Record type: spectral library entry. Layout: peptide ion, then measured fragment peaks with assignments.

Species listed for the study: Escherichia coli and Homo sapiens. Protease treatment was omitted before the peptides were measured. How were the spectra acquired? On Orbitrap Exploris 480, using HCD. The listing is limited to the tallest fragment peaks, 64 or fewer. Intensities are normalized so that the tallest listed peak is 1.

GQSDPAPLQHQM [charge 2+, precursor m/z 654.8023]
<peaks>
(487.2670, 1.00)
(359.1719, 0.57)
(753.3721, 0.37) "y6"
(921.4613, 0.34) "y8"
(212.1031, 0.34)
(527.2617, 0.33)
(186.0875, 0.26) "b2"
(276.1708, 0.22)
(129.1024, 0.20)
(470.2401, 0.18)
(499.2669, 0.17)
(169.0610, 0.15) "b2-NH3"
(415.1758, 0.12) "y3"
(510.2342, 0.12) "y9-NH3++"
(380.1922, 0.11)
(558.3042, 0.11)
(169.0973, 0.11)
(638.3296, 0.08)
(933.4918, 0.08)
(506.1735, 0.08)
(1123.5194, 0.07) "y10"
(331.1769, 0.07)
(393.1443, 0.06)
(110.0714, 0.06) "H immonium"
(376.1992, 0.06)
(824.4095, 0.06) "y7"
(363.1677, 0.06)
(765.4008, 0.05)
(604.3222, 0.05) "internal PLQHQ"
(461.2356, 0.05) "y8++"
(235.0750, 0.05)
(129.0659, 0.05)
(469.2562, 0.05)
(279.1384, 0.05)
(375.1332, 0.05)
(644.3492, 0.05) "internal PAPLQH"
(141.1023, 0.04)
(273.1205, 0.04) "b3"
(430.2065, 0.04)
(353.1074, 0.04)
(772.4133, 0.04)
(476.2624, 0.04) "internal PLQH"
(736.3448, 0.04) "y6-NH3"
(152.0342, 0.04)
(390.2140, 0.04)
(377.1972, 0.04)
(388.1463, 0.04) "b4"
(448.1867, 0.04)
(371.1118, 0.04)
(1036.4890, 0.04) "y9"
(556.2351, 0.03) "b6"
(524.1827, 0.03)
(482.2390, 0.03)
(370.1349, 0.03) "b4-H2O"
(266.1212, 0.03)
(543.2338, 0.03) "y4"
(637.2744, 0.03)
(184.1082, 0.03)
(541.2798, 0.03)
(133.0608, 0.03)
(904.4376, 0.03) "y8-NH3"
(262.1194, 0.03)
(120.0807, 0.03)
(256.0928, 0.03) "b3-NH3"
</peaks>
Reliability: high

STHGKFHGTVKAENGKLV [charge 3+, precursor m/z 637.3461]
<peaks>
(129.1023, 1.00)
(560.6249, 0.72)
(598.3202, 0.70)
(110.0713, 0.67) "H immonium"
(840.4337, 0.54) "b16++"
(231.1705, 0.51) "y2"
(592.6495, 0.48)
(633.5598, 0.45)
(554.9526, 0.42)
(633.8160, 0.40)
(592.3182, 0.37)
(776.3870, 0.30) "b15++"
(535.9606, 0.30)
(792.9527, 0.30) "y15++"
(588.9857, 0.27)
(326.1466, 0.27) "b3"
(186.1238, 0.26)
(746.3942, 0.26)
(497.9335, 0.26)
(535.6284, 0.26)
(677.8649, 0.23)
(574.6527, 0.23) "y16+++"
(631.3378, 0.22) "precursor-H2O+++"
(785.4037, 0.21)
(527.2724, 0.21)
(554.6221, 0.20)
(725.4028, 0.20)
(793.4424, 0.20)
(734.9122, 0.20)
(477.7393, 0.19)
(734.4076, 0.19)
(628.3337, 0.19)
(629.3117, 0.19)
(784.9077, 0.18)
(767.3921, 0.18) "a7"
(832.4294, 0.18) "b16-NH3++ isotope"
(807.3948, 0.18)
(529.9573, 0.18)
(189.0870, 0.17) "b2"
(591.3197, 0.17)
(577.2891, 0.17)
(858.5035, 0.17) "y8"
(748.3723, 0.17)
(586.3145, 0.17)
(613.3309, 0.16)
(795.3939, 0.16) "b7"
(264.1091, 0.16)
(161.0919, 0.16) "a2"
(713.3561, 0.16)
(730.4103, 0.16) "y7"
(526.7667, 0.16) "b10++"
(308.1360, 0.16) "b3-H2O"
(492.2598, 0.15)
(529.6214, 0.15)
(690.8560, 0.15) "b13++"
(885.4838, 0.15)
(477.2326, 0.15) "b9++"
(633.3217, 0.14)
(768.3794, 0.14)
(682.3502, 0.14)
(831.9224, 0.13) "b16-NH3++"
(769.0420, 0.13)
(290.1249, 0.13)
(398.1959, 0.13) "b7++"
</peaks>
Reliability: high

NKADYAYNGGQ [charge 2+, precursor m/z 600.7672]
<peaks>
(147.0765, 1.00) "y1"
(130.0500, 0.47) "y1-NH3"
(136.0758, 0.42) "Y immonium"
(129.1023, 0.36)
(204.0980, 0.35) "y2"
(663.3104, 0.34) "b6"
(187.0714, 0.26) "y2-NH3"
(826.3707, 0.21) "b7"
(261.1198, 0.20) "y3"
(592.2668, 0.20)
(429.2105, 0.17) "b4"
(226.1186, 0.17) "b2-NH3"
(243.1454, 0.16) "b2"
(209.0921, 0.14)
(375.1722, 0.13)
(110.0713, 0.13)
(314.1813, 0.12) "b3"
(323.0986, 0.12)
(170.0448, 0.12)
(350.1351, 0.12) "internal ADY"
(940.4114, 0.12) "b8"
(550.7955, 0.12)
(421.1734, 0.11) "internal ADYA"
(172.0718, 0.10) "internal NG"
(358.1348, 0.10) "y4-NH3"
(1054.4602, 0.09) "b10"
(1037.4249, 0.09) "b10-NH3"
(278.1130, 0.09) "internal YN"
(521.1951, 0.08) "y5-NH3"
(538.2254, 0.08) "y5"
(229.0934, 0.08) "internal NGG"
(559.2483, 0.07)
(347.1337, 0.07)
(798.3725, 0.06)
(341.1075, 0.06)
(115.0501, 0.06) "internal GG"
(212.0662, 0.06)
(244.0924, 0.06) "y3-NH3"
(296.1723, 0.06) "b3-H2O"
(173.0928, 0.06)
(235.1084, 0.06) "internal YA"
(184.1082, 0.06)
(186.0878, 0.05) "y2-H2O"
(564.2809, 0.05)
(156.0767, 0.05)
(340.1218, 0.05)
(335.1368, 0.05) "internal YNG"
(806.3657, 0.05)
(574.2621, 0.05) "b5-H2O"
(190.0533, 0.05)
(207.1128, 0.05) "internal YA-CO"
(997.4387, 0.04) "b9"
(198.1243, 0.04)
(583.2559, 0.04)
(593.2816, 0.04)
(755.3101, 0.04)
(357.1527, 0.04) "y4-H2O"
(722.3173, 0.04)
(392.1583, 0.04) "internal YNGG"
(635.3200, 0.04) "a6"
(549.2684, 0.04)
(488.2151, 0.04)
(675.3117, 0.04)
(499.2235, 0.04) "b9++"
</peaks>
Reliability: high

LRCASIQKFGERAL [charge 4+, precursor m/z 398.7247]
<peaks>
(497.2853, 1.00)
(129.1023, 0.89)
(173.1285, 0.79)
(692.3719, 0.53) "y6"
(531.2701, 0.39) "b5"
(466.2567, 0.34) "y8-NH3++"
(465.7612, 0.30) "y8-H2O++"
(545.3059, 0.25) "y5"
(447.7518, 0.24)
(120.0808, 0.24) "F immonium"
(130.0966, 0.24)
(201.1234, 0.22)
(440.2617, 0.18)
(492.6265, 0.15)
(525.3157, 0.14)
(513.2596, 0.14) "b5-H2O"
(444.2362, 0.14) "b4"
(492.2923, 0.13)
(820.4690, 0.13) "y7"
(136.0756, 0.13)
(240.1328, 0.12)
(722.9340, 0.12)
(503.2747, 0.11) "a5"
(239.1497, 0.10)
(484.7546, 0.09)
(110.0713, 0.09)
(595.3514, 0.09)
(567.3361, 0.09)
(208.6254, 0.09)
(673.3987, 0.08)
(373.2024, 0.08) "b3"
(235.1445, 0.08)
(474.7668, 0.08) "y8++"
(263.1382, 0.07)
(253.1663, 0.07) "b2-NH3"
(416.2401, 0.07) "a4"
(584.3627, 0.07)
(473.2323, 0.07)
(186.1241, 0.06)
(366.2203, 0.06)
(594.8500, 0.06)
(183.1497, 0.06)
(547.3179, 0.06)
(467.2492, 0.06)
(292.6849, 0.06)
(303.1598, 0.06)
(546.8241, 0.06)
(217.0814, 0.06)
(175.1193, 0.06)
(722.4346, 0.06)
(488.2768, 0.06) "y4"
(533.2942, 0.06)
(299.6781, 0.06)
(387.2015, 0.06)
(252.1410, 0.06)
(538.3334, 0.05)
(411.2503, 0.05)
(410.7364, 0.05) "y7++"
(714.4090, 0.05)
(664.3499, 0.05)
(550.3032, 0.05)
(527.3005, 0.05) "y5-H2O"
(651.3785, 0.05)
(182.0817, 0.05)
</peaks>
Reliability: high